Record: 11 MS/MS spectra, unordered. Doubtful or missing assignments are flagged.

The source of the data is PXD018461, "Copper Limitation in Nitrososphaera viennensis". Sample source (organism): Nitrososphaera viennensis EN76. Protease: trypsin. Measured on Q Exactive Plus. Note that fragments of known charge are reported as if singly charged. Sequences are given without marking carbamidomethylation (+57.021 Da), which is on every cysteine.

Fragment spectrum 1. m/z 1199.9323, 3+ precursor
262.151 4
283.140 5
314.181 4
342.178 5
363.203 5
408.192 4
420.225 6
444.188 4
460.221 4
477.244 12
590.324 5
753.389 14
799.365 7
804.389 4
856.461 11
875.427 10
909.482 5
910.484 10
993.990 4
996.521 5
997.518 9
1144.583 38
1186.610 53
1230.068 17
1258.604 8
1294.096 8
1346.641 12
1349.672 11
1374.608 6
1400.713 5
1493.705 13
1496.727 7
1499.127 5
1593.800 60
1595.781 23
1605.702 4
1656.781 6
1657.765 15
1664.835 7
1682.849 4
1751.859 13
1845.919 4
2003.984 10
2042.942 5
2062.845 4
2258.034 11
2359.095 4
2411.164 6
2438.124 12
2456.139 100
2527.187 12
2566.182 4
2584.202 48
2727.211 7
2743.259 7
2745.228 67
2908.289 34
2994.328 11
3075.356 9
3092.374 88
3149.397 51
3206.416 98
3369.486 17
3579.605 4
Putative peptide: KKEMPLEPVFNSPGQYSAPFYPTIATTYTYR isolated at M+1, 0.90
Formula: C168H246N38O48S; Bonds covered: 11 of 30; Protein: Uncharacterized protein (NVIE_1457, A0A060HQ44); Observed mass: 3596.775 Da (M+1 peak); Stretches of unproven order: K1-E7, P8-S12, P13-Q15, P22-I24, T26-R31
Annotation: 283.140: internal-PGQ; 408.192: internal-PFY; 420.225: b7-NH3++; 804.389: y6; 856.461: b7; 875.427: y7; 993.990: b18-NH3++; 1186.610: y10; 1349.672: y11; 1400.713: b12; 1496.727: y12; 1593.800: y13; 1664.835: y14; 1682.849: b15; 1751.859: y15; 1845.919: b16; 2003.984: b18; 2411.164: b21; 2527.187: y22-H2O

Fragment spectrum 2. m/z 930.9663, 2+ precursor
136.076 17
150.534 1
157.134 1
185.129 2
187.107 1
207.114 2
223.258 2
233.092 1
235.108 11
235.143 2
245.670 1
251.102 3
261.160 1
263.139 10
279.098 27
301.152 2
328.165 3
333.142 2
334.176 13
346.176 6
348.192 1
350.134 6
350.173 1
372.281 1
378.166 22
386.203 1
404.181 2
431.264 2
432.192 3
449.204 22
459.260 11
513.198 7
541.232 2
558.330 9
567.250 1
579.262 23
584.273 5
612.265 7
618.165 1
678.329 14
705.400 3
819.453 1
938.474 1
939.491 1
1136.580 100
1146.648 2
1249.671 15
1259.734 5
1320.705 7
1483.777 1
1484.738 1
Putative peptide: YDVYAIPTFIVFMN(-17.03)GK, 0.65
Observed mass: 1859.918 Da
Annotation: 136.076: imm. Y; 157.134: internal-AI-CO; 185.129: internal-AI; 187.107: y2-NH3; 207.114: internal-YA-CO; 235.108: internal-YA; 235.143: internal-VY-CO; 251.102: a2; 261.160: internal-FI; 263.139: internal-VY; 279.098: b2; 301.152: y3; 328.165: internal-PTF-H2O; 334.176: internal-VYA; 346.176: internal-PTF; 348.192: internal-YAI; 350.173: a3; 378.166: b3; 432.192: y4; 449.204: internal-DVYA; 459.260: internal-IPTF; 541.232: b4; 558.330: internal-PTFIV; 579.262: y5; 584.273: a5; 612.265: b5; 678.329: y6; 705.400: internal-PTFIVF; 938.474: y8; 1136.580: y10; 1249.671: y11; 1320.705: y12; 1483.777: y13

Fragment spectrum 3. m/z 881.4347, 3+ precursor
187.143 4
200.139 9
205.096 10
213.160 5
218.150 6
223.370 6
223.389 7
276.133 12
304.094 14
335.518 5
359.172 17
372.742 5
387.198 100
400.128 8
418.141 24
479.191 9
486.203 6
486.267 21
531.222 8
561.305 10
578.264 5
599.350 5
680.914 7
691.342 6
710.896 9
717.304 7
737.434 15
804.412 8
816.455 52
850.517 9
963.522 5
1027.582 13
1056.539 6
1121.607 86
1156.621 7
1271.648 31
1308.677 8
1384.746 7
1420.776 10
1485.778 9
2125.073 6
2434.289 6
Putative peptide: DGMNIWYEVILADPAHPTISKDR isolated at M+1, 0.90
Formula: C118H181N31O36S; Bonds covered: 7 of 22; Protein: 50S ribosomal protein L15e (rpl15e, A0A060HL07); Observed mass: 2641.282 Da (M+1 peak); Stretches of unproven order: D1-M3, Y7-I10, L11-D13, P14-H16, P17-R23
Annotation: 304.094: b3; 359.172: internal-MNI; 400.128: b4-H2O; 418.141: b4; 479.191: internal-WYE; 531.222: b5; 561.305: y10++; 578.264: internal-WYEV; 717.304: b6; 816.455: y7; 1121.607: y10; 1420.776: y13

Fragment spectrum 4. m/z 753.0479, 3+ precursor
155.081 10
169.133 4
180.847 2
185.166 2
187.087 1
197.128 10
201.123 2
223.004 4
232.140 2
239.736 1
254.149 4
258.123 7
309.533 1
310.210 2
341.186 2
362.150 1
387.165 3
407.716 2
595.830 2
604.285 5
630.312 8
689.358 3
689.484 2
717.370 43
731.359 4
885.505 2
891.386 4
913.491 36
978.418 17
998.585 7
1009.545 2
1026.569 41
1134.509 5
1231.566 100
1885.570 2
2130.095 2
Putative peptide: (+43.01)-RFAEGLPVLPGVSCTGGFHGR, 0.75
Observed mass: 2256.122 Da
Annotation: 155.081: internal-PG; 169.133: internal-PV-CO; 197.128: internal-PV; 232.140: y2; 254.149: internal-PGV; 310.210: internal-LPV; 407.716: b7++; 604.285: b5; 630.312: y6; 717.370: b6; 731.359: y7; 891.386: y8; 913.491: b8; 978.418: y9; 998.585: a9; 1009.545: b9-NH3; 1026.569: b9; 1134.509: y11; 1231.566: y12

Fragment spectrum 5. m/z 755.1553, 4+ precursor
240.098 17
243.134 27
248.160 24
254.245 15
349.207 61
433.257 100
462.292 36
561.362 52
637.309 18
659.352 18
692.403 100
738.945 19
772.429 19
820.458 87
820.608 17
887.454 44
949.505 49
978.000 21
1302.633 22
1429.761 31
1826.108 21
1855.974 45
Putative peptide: RYLPEIDLEGDKISPEVLEQMVITTK isolated at M+1, 0.99
Formula: C134H222N32O44S; Bonds covered: 13 of 25; Protein: AAA family ATPase, CDC48 subfamily (cdc48-1, A0A060HGR4); Observed mass: 3016.592 Da (M+1 peak); Stretches of unproven order: R1-L3, P4-E5, L8-E16, T25-K26
Annotation: 243.134: internal-EI; 248.160: y2; 349.207: y3; 433.257: b3; 462.292: y4; 561.362: y5; 659.352: b5; 692.403: y6; 772.429: b6; 820.458: y7; 887.454: b7; 949.505: y8; 978.000: b17++; 1855.974: b16

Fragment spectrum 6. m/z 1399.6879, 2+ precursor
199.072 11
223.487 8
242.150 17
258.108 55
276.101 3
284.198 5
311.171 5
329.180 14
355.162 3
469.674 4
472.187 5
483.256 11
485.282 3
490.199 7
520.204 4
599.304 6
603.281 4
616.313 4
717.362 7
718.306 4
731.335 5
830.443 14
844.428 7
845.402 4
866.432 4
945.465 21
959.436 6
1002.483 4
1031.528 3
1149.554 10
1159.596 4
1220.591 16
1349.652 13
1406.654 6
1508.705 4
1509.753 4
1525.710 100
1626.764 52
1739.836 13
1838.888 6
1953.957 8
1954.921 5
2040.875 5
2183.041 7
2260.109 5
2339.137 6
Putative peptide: LQSMGVDIDVLTPEQKAYLDGFAEGT isolated at M+1, 0.90
Formula: C123H193N29O43S; Bonds covered: 9 of 25; Protein: Adenosylhomocysteinase (ahcY1, A0A060HIF9); Observed mass: 2797.361 Da (M+1 peak); Stretches of unproven order: L1-Q2, M4-V6, P13-T26
Annotation: 242.150: b2; 258.108: internal-EQ; 276.101: internal-SMG; 311.171: b3-H2O; 329.180: b3; 355.162: internal-PEQ; 483.256: internal-PEQK; 616.313: b6; 731.335: b7; 844.428: b8; 959.436: b9; 1508.705: y14-NH3; 1525.710: y14; 1626.764: y15; 1739.836: y16; 1838.888: y17; 1953.957: y18

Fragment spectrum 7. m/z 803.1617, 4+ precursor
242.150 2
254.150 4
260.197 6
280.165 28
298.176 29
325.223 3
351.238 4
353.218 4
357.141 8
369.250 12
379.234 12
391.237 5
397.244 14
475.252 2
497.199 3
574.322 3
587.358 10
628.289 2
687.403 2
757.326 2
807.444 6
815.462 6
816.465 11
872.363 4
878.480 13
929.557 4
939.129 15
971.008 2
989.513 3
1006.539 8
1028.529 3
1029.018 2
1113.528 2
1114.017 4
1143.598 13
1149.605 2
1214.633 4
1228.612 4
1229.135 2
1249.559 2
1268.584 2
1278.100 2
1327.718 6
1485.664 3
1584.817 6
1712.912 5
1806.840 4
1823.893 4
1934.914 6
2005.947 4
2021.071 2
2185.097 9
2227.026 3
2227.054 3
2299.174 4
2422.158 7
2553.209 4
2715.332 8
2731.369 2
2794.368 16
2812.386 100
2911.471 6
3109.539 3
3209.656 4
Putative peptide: VPTVPGSDGTIEDVEKAADIAHQAGYPVMLK isolated at M+1, 0.99
Formula: C141H226N36O47S; Bonds covered: 18 of 30; Protein: Acetyl-CoA/propionyl-CoA carboxylase, biotin carboxylation subunit (accC, A0A060HJZ9); Observed mass: 3208.618 Da (M+1 peak); Stretches of unproven order: P2-T3, G6-I11, V14-E15, A17-D19, G25-Y26, P27-V28, L30-K31
Annotation: 254.150: internal-VPG; 260.197: y2; 280.165: b3-H2O; 298.176: b3; 357.141: internal-PGSD; 369.250: a4; 379.234: b4-H2O; 391.237: y3; 397.244: b4; 587.358: y5; 807.444: y7; 878.480: y8; 971.008: y18++; 989.513: y9-NH3; 1006.539: y9; 1028.529: y19++; 1143.598: y10; 1214.633: y11; 1327.718: y12; 1584.817: y15; 1712.912: y16; 2185.097: y20; 2715.332: y26; 2794.368: y27-H2O; 2812.386: y27; 2911.471: y28; 3109.539: y30

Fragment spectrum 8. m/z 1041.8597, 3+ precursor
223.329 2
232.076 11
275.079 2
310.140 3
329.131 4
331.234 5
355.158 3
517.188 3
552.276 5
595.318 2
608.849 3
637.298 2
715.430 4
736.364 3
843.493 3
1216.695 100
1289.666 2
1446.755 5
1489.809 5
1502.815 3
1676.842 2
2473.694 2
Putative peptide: CAPPDNKPTPQELANCLPYLQAELAALK isolated at M+1, 0.75; else CAPPDNKPTPQELAN(+0.98)CLPYLQAELAALK, 0.05; else CAPPDN(+0.98)KPTPQELANCLPYLQAELAALK, 0.05
Either deamidation, or the instrument picked a heavier isotope.
Protein: Type-5 uracil-DNA glycosylase (NVIE_020400, A0A060HT19); Observed mass: 3122.557 Da (M+1 peak)
Annotation for the leading candidate: 232.076: b2; 275.079: internal-NC; 310.140: internal-PPD; 329.131: b3; 331.234: y3; 552.276: internal-PPDNK; 608.849: y11++; 715.430: y7; 843.493: y8; 1216.695: y11; 1489.809: y13

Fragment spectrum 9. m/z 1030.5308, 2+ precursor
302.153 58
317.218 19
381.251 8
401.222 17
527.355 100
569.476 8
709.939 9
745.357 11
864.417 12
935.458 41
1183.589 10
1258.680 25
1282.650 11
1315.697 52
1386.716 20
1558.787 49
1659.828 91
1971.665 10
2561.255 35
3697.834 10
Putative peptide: VAMVTN(+0.98)GAGPIIAAIDNFER, 0.85
Formula: C90H146N24O29S; Bonds covered: 7 of 19; Protein: CoA-binding protein (NVIE_003120, A0A060HMT2); Observed mass: 2059.047 Da; Stretches of unproven order: V1-M3, N6-A8, P10-I12, A14-R20
Annotation: 302.153: b3; 381.251: internal-GPII; 401.222: b4; 745.357: b8; 864.417: y7; 935.458: y8; 1258.680: y11; 1315.697: y12; 1558.787: y15; 1659.828: y16

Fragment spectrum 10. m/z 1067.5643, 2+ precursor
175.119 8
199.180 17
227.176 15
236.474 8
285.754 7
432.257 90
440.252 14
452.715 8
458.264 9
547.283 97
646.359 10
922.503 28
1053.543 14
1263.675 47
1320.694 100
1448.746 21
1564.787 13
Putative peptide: IIGSSLDGAGPLMYLVN(+0.98)GSIR, 0.99
Formula: C94H156N24O30S; Bonds covered: 11 of 20; Protein: UDP-N-acetyl-D-mannosamine dehydrogenase (NVIE_007590, A0A060HHE4); Observed mass: 2133.114 Da; Stretches of unproven order: G3-S5, L6-D7, G8-A9, P11-L12, Y14-L15, G18-I20
Annotation: 175.119: y1; 199.180: a2; 227.176: b2; 432.257: y4; 440.252: b5-H2O; 458.264: b5; 547.283: y5; 646.359: y6; 922.503: y8; 1053.543: y9; 1263.675: y11; 1320.694: y12; 1448.746: y14

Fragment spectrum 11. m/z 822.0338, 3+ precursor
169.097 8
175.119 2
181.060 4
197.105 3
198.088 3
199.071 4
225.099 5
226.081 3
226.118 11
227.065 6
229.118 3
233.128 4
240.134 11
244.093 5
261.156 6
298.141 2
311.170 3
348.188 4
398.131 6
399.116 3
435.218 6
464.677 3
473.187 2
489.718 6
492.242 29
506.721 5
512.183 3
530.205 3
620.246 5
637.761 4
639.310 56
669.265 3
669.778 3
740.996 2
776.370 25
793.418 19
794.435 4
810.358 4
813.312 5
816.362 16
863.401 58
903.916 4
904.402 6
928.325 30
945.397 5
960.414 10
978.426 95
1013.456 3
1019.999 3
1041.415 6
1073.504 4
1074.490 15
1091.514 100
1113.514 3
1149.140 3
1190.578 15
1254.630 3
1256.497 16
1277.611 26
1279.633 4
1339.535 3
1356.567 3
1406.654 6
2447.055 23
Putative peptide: QN(+0.98)GDNKGDDIESVLDSHFGSSNK, 0.98
Formula: C100H154N30O43; Bonds covered: 14 of 22; Protein: CARDB domain-containing protein (NVIE_028570, A0A060HUM0); Observed mass: 2463.080 Da; Stretches of unproven order: Q1-N2, G3-K6, G7-I10, N22-K23
Annotation: 197.105: internal-SH-CO; 225.099: internal-SH; 226.081: b2-H2O; 227.065: b2-NH3; 229.118: internal-DI; 244.093: b2; 261.156: y2; 348.188: y3; 398.131: b4-H2O; 399.116: b4-NH3; 435.218: y4; 473.187: internal-DDIE; 489.718: y9++; 492.242: y5; 637.761: b12++; 639.310: y6; 776.370: y7; 816.362: parent-NH3+++; 863.401: y8; 903.916: y17++; 928.325: b9-NH3; 960.414: y9-H2O; 978.426: y9; 1041.415: b10-NH3; 1073.504: y10-H2O; 1074.490: y10-NH3; 1091.514: y10; 1190.578: y11; 1256.497: b12-H2O; 1277.611: y12; 1356.567: b13-NH3; 1406.654: y13